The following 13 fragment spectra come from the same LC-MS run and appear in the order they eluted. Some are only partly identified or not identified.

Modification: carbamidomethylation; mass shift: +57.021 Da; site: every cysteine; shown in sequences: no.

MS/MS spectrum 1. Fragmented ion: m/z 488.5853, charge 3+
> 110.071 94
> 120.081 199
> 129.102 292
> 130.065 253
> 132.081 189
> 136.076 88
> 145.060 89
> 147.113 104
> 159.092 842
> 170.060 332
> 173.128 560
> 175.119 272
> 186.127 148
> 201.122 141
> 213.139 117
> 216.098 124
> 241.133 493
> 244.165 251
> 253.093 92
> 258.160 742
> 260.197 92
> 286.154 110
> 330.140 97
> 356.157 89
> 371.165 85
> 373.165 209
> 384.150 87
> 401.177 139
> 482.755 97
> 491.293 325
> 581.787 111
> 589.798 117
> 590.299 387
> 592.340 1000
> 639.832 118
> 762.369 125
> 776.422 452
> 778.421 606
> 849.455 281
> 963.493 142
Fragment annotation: 175.12: y1, 491.29: y4, 592.34: y5, 778.42: y6, 849.46: y7, 963.49: y8, 589.80: y11++, 286.15: b2, 258.16: a2, 145.06: int. SG, 216.10: int. SGA, 330.14: int. SGAN, 159.09: immonium W
Top hit: WVSGANAWTTSKR, very high
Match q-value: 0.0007
Protein match: GmrSD restriction endonucleases C-terminal domain-containing protein (SMACR_07854, A0A8S8ZGZ0)
Organism: Sordaria macrospora

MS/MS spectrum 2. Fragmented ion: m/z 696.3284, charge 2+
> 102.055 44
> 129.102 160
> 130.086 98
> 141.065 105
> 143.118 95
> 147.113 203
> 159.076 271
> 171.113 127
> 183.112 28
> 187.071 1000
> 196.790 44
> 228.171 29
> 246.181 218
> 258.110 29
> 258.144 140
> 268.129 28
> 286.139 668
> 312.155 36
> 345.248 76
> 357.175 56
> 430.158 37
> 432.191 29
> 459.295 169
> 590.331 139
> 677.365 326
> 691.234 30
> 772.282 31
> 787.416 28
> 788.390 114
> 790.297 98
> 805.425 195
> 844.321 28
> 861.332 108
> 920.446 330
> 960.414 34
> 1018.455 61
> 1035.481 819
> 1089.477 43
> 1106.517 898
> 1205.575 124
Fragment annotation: 147.11: y1, 246.18: y2, 345.25: y3, 459.30: y4, 590.33: y5, 677.37: y6, 805.43: y7, 920.45: y8, 1035.48: y9, 1106.52: y10, 1205.58: y11, 187.07: b2, 286.14: b3, 357.18: b4, 129.10: y1-H2O, 130.09: y1-NH3, 228.17: y2-H2O, 787.42: y7-H2O, 788.39: y7-NH3, 1018.46: y9-NH3, 1089.48: y10-NH3, 268.13: b3-H2O, 159.08: a2, 258.14: a3, 143.12: int. VA-CO, 171.11: int. VA, 430.16: int. ADDQ, 432.19: int. SMNV, 102.06: immonium E
Top hit: GEVADDQSMNVVK, very high
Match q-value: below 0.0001
Protein match: Peptidyl-prolyl cis-trans isomerase (SMACR_01404, A0A8S8ZUD7)
Organism: Sordaria macrospora

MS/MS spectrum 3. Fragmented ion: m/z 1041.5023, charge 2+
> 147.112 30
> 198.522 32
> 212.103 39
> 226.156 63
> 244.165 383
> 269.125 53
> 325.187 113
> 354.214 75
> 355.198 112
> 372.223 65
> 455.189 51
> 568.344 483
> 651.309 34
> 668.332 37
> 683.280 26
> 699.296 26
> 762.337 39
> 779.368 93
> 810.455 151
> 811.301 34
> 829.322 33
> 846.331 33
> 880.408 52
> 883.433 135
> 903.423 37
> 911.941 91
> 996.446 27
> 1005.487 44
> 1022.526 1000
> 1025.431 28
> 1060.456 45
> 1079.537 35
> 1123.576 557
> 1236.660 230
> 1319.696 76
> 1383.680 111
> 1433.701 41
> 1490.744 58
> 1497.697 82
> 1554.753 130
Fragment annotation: 147.11: y1, 244.17: y2, 372.22: y3, 568.34: y5, 810.46: y7, 1022.53: y9, 1123.58: y10, 1236.66: y11, 1383.68: y12, 1554.75: y14, 883.43: y16++, 911.94: y17++, 699.30: b8, 846.33: b9, 1060.46: b11, 226.16: y2-H2O, 354.21: y3-H2O, 355.20: y3-NH3, 1005.49: y9-NH3, 1319.70: y12-CH4SO, 903.42: y17-NH3++, 829.32: b9-NH3, 212.10: int. PN, 269.13: int. GPN, 325.19: int. QPV, 455.19: int. PDNQ, 651.31: int. PDNQPV
Top hit: STAGPNGNM[+15.9949]ITPDNQPVQPK, very high
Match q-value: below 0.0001
Protein match: ferroxidase (SMACR_08169, A0A8S8ZNX5)
Organism: Sordaria macrospora

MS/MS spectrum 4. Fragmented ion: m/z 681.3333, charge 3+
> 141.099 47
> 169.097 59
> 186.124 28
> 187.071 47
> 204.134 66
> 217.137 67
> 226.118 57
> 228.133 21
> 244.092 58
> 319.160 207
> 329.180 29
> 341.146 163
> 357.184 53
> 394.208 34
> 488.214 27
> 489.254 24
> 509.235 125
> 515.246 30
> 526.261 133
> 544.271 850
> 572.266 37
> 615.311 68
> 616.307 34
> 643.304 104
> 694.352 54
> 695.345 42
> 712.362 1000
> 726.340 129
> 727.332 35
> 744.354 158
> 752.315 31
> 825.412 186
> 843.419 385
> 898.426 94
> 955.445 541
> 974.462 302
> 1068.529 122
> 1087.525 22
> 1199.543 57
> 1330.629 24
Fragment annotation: 204.13: y2, 319.16: y3, 544.27: y5, 615.31: y6, 712.36: y7, 898.43: y9, 955.45: y10, 1068.53: y11, 515.25: b5, 572.27: b6, 643.30: b7, 744.35: b8, 843.42: b9, 974.46: b10, 1330.63: b14, 186.12: y2-H2O, 526.26: y11-NH3++, 726.34: b8-H2O, 727.33: b8-NH3, 825.41: b9-H2O, 169.10: int. PA, 187.07: int. EG, 226.12: int. PQ, 228.13: int. LGG, 244.09: int. QN[+0.9840], 329.18: int. GATV, 341.15: int. PQN[+0.9840], 394.21: int. PAPQ, 509.24: int. PAPQN[+0.9840]
Top hit: AGKEEGATVMLGGEPAPQN[+0.9840]GK, very high
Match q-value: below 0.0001
Protein match: aldehyde dehydrogenase (NAD(+)) (SMACR_06449, A0A8S8ZH80)
Organism: Sordaria macrospora

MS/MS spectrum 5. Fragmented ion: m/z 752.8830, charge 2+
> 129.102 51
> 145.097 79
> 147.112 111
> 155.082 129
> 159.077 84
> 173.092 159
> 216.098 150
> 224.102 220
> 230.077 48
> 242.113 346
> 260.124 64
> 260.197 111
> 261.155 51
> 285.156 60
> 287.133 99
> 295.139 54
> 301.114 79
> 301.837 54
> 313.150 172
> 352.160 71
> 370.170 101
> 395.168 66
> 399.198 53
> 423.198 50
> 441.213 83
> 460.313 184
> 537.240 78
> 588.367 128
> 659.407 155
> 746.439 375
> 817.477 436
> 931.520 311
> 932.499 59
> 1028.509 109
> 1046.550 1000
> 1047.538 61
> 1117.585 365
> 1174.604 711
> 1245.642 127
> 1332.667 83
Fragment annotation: 147.11: y1, 260.20: y2, 460.31: y4, 588.37: y5, 659.41: y6, 746.44: y7, 817.48: y8, 931.52: y9, 1046.55: y10, 1117.59: y11, 1174.60: y12, 1245.64: y13, 1332.67: y14, 173.09: b2, 260.12: b3, 129.10: y1-H2O, 155.08: b2-H2O, 242.11: b3-H2O, 313.15: b4-H2O, 370.17: b5-H2O, 441.21: b6-H2O, 145.10: a2, 159.08: int. SA, 216.10: int. QS, 230.08: int. N[+0.9840]N, 287.13: int. SAQ, 301.11: int. AN[+0.9840]N
Top hit: ATSAGAN[+0.9840]NASAQSLLK, moderate; or ATSAGANN[+0.9840]ASAQSLLK, very low
Too few site-determining ions to place the modification firmly.
Protein match: Proteasome subunit alpha type (SMACR_06967, A0A8S8ZLQ7)
Organism: Sordaria macrospora

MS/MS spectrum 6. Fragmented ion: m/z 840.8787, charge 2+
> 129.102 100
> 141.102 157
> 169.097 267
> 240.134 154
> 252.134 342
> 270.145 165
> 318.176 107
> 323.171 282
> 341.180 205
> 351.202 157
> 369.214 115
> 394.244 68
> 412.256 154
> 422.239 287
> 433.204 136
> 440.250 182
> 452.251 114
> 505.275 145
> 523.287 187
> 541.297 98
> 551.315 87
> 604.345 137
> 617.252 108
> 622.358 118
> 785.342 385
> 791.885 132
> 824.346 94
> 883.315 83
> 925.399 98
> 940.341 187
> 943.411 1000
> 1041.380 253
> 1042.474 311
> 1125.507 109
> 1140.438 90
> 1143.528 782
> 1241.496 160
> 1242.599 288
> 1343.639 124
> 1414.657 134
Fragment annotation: 318.18: y3, 433.20: y4, 883.32: y8, 940.34: y9, 1041.38: y10, 1140.44: y11, 1241.50: y12, 169.10: b2, 240.13: b3, 341.18: b4, 440.25: b5, 541.30: b6, 129.10: y1-H2O, 617.25: y6-H3PO4, 785.34: y8-H3PO4, 943.41: y10-H3PO4, 1042.47: y11-H3PO4, 1143.53: y12-H3PO4, 1242.60: y13-H3PO4, 1343.64: y14-H3PO4, 1414.66: y15-H3PO4, 323.17: b4-H2O, 422.24: b5-H2O, 523.29: b6-H2O, 622.36: b7-H2O, 141.10: a2, 412.26: a5, 791.89: p-H3PO4++, 252.13: int. PAT-H2O, 270.15: int. PAT, 369.21: int. PATV
Top hit: APATVTVTGPAS[+79.9663]DDGNK, very high
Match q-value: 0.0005
Protein match: ribose-phosphate diphosphokinase (SMACR_03966, A0A8S8ZYG5)
Organism: Sordaria macrospora

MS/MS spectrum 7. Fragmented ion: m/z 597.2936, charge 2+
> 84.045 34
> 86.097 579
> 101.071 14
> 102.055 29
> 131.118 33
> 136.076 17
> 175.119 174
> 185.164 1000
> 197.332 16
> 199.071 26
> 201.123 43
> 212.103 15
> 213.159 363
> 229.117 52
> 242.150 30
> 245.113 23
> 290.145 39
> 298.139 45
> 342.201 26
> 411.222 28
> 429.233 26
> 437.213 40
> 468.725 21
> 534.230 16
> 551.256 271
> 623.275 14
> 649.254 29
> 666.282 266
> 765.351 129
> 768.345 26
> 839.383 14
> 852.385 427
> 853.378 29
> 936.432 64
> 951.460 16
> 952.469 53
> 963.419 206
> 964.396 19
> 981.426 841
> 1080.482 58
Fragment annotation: 175.12: y1, 290.15: y2, 437.21: y3, 551.26: y4, 666.28: y5, 765.35: y6, 852.39: y7, 981.43: y8, 213.16: b2, 342.20: b3, 429.23: b4, 534.23: y4-NH3, 649.25: y5-NH3, 963.42: y8-H2O, 964.40: y8-NH3, 411.22: b4-H2O, 185.16: a2, 201.12: int. VE-CO, 229.12: int. VE, 84.05: immonium E-H2O, 86.10: immonium L/I, 102.06: immonium E
Top hit: LVESVDNFDR, very high
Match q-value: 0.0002
Protein match: GrpE protein homolog (SMACR_06214, A0A8S8ZRF6)
Organism: Sordaria macrospora

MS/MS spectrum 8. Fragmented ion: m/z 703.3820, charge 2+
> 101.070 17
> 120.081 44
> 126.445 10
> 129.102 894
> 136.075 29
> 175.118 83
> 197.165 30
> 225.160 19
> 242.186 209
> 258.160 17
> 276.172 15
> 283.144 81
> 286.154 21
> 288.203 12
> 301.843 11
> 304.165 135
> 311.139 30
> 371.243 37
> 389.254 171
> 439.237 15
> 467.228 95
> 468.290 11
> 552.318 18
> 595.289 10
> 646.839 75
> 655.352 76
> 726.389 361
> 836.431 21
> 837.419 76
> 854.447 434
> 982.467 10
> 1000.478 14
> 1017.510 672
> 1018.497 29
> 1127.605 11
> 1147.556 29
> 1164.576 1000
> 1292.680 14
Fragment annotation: 175.12: y1, 288.20: y2, 655.35: y6, 726.39: y7, 854.45: y8, 1017.51: y9, 1164.58: y10, 1292.68: y11, 646.84: y11++, 242.19: b2, 389.25: b3, 552.32: b4, 836.43: y8-H2O, 837.42: y8-NH3, 1000.48: y9-NH3, 1147.56: y10-NH3, 225.16: b2-NH3, 371.24: b3-H2O, 276.17: int. KF, 283.14: int. FY-CO, 311.14: int. FY, 439.24: int. KFY, 101.07: immonium Q, 120.08: immonium F, 136.08: immonium Y
Top hit: IKFYQAD[-18.0106]GNVLR, high
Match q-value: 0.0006
Protein match: Fruit body lectin homologue (tap1, Q50IV4)
Organism: Sordaria macrospora

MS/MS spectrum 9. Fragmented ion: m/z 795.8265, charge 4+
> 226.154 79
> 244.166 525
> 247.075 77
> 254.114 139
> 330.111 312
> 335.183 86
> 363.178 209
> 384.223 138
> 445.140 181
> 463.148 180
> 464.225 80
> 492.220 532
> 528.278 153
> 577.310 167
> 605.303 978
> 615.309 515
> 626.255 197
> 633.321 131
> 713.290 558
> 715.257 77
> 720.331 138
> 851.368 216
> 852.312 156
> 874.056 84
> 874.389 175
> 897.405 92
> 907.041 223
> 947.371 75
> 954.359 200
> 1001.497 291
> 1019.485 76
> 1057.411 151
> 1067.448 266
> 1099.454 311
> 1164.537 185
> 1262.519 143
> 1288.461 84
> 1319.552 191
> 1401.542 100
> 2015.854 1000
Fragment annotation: 244.17: y2, 626.26: y6, 713.29: y7, 897.41: y9, 1099.45: y11, 1262.52: y12, 1057.41: y20++, 463.15: b4, 954.36: b9, 1067.45: b10, 226.15: y2-H2O, 384.22: y4-H3PO4, 528.28: y6-H3PO4, 615.31: y7-H3PO4, 1001.50: y11-H3PO4, 1164.54: y12-H3PO4, 2015.85: y20-H3PO4, 330.11: b3-H2O, 445.14: b4-H2O, 247.08: int. MD, 363.18: int. PGAH, 492.22: int. PGAHE, 605.30: int. PGAHEL
Top hit: DTMDPGAHELPGSDNEDHYSDAISGSAS[+79.9663]PK, moderate; or DTMDPGAHELPGSDNEDHYSDAISGS[+79.9663]ASPK, very low
Too few site-determining ions to place the modification firmly.
Protein match: Uncharacterized protein (SMACR_00628, A0A8S8ZR78)
Organism: Sordaria macrospora

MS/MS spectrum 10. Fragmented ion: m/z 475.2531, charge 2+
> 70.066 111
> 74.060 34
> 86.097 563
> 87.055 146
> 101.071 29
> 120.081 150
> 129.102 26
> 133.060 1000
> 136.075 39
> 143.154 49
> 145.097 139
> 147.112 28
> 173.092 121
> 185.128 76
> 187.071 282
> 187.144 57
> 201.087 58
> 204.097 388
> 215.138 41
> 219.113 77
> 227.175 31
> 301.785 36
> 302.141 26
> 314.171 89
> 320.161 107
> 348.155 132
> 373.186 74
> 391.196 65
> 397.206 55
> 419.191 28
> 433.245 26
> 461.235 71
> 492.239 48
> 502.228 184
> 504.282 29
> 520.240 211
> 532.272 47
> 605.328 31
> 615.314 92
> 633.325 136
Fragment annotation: 133.06: y1, 204.10: y2, 173.09: b2, 320.16: b3, 391.20: b4, 520.24: b5, 633.33: b6, 187.07: y2-NH3, 373.19: b4-H2O, 502.23: b5-H2O, 615.31: b6-H2O, 74.06: a1, 145.10: a2, 605.33: a6, 185.13: int. IA, 201.09: int. AE, 219.11: int. AF, 227.18: int. II, 314.17: int. AEI, 348.16: int. FAE, 419.19: int. AFAE, 461.24: int. FAEI, 86.10: immonium L/I, 87.06: immonium N, 120.08: immonium F
Top hit: TAFAEIIAN, very high
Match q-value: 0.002
Protein match: Glutamine synthetase (SMACR_07837, A0A8S8ZSJ5)
Organism: Sordaria macrospora

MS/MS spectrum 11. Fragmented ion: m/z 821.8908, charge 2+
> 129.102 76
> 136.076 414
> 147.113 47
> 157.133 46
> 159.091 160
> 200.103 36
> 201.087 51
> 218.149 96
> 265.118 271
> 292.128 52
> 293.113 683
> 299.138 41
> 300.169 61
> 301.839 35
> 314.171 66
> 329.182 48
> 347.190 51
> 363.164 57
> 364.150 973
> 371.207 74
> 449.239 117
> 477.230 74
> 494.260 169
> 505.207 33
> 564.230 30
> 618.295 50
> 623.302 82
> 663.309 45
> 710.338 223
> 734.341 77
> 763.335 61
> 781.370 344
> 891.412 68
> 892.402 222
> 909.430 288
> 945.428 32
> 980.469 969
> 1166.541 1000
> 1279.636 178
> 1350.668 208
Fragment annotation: 147.11: y1, 218.15: y2, 347.19: y3, 494.26: y4, 623.30: y5, 710.34: y6, 781.37: y7, 909.43: y8, 980.47: y9, 1166.54: y10, 1279.64: y11, 1350.67: y12, 293.11: b2, 364.15: b3, 477.23: b4, 663.31: b5, 734.34: b6, 129.10: y1-H2O, 329.18: y3-H2O, 891.41: y8-H2O, 892.40: y8-NH3, 265.12: a2, 449.24: a4, 200.10: int. AQ, 201.09: int. Q[+0.9840]A, 300.17: int. LW, 314.17: int. Q[+0.9840]AL, 371.21: int. ALW, 136.08: immonium Y, 159.09: immonium W
Top hit: YQ[+0.9840]ALWAQASEFEAK, very high
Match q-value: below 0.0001
Protein match: Fruit body lectin homologue (tap1, Q50IV4)
Organism: Sordaria macrospora

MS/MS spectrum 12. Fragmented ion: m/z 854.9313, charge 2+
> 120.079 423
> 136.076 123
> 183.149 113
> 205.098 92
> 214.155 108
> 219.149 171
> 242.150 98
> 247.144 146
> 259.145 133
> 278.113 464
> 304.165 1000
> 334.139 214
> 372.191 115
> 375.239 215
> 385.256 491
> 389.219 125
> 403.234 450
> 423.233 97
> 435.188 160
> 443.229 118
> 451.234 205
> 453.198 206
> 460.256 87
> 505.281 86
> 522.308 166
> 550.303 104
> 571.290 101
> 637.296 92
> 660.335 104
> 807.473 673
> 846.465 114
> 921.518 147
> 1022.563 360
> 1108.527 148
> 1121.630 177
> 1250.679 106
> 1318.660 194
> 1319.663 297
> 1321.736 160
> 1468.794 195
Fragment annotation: 1108.53: y11, 1318.66: y13, 278.11: b2, 120.08: immonium F, 136.08: immonium Y, 1319.66: y13 M+1
Top hit: YNIPIGNSLFDEAGAK, low

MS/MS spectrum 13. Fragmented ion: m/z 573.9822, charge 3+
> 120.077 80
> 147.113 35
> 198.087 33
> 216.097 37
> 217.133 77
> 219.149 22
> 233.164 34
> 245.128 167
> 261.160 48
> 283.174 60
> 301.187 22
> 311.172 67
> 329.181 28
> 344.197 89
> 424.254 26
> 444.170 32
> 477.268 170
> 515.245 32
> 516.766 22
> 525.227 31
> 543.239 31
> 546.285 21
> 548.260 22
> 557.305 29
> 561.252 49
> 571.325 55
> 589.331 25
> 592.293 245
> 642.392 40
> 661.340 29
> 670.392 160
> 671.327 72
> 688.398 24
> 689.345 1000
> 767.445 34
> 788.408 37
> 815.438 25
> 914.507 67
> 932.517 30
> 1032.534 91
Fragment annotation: 147.11: y1, 477.27: y5, 592.29: y6, 689.35: y7, 788.41: y8, 1032.53: y10, 516.77: y10++, 216.10: b3, 329.18: b4, 589.33: b6, 688.40: b7, 932.52: b9, 671.33: y7-H2O, 557.31: y11-H2O++, 198.09: b3-H2O, 311.17: b4-H2O, 424.25: b5-H2O, 571.33: b6-H2O, 670.39: b7-H2O, 767.45: b8-H2O, 914.51: b9-H2O, 301.19: a4, 217.13: int. PF-CO, 233.16: int. LF-CO, 245.13: int. PF, 261.16: int. LF, 344.20: int. FVP, 444.17: int. PN[+0.9840]SGS, 543.24: int. PN[+0.9840]SGSV
Top hit: GGTILFVPFVPN[+0.9840]SGSVK, very high
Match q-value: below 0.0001
Protein match: Uncharacterized protein (SMACR_04591, A0A8S9A4V3)
Organism: Sordaria macrospora

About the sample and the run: Derived from Sordaria macrospora. Experimental condition: strain: R19027 (wild type); genotype: wild type; genome: PRJNA391581; material: mycelium; time: 7 days; medium: BMM liquid medium; method: trypsin digestion, pH 8. Protein digestion was performed with trypsin.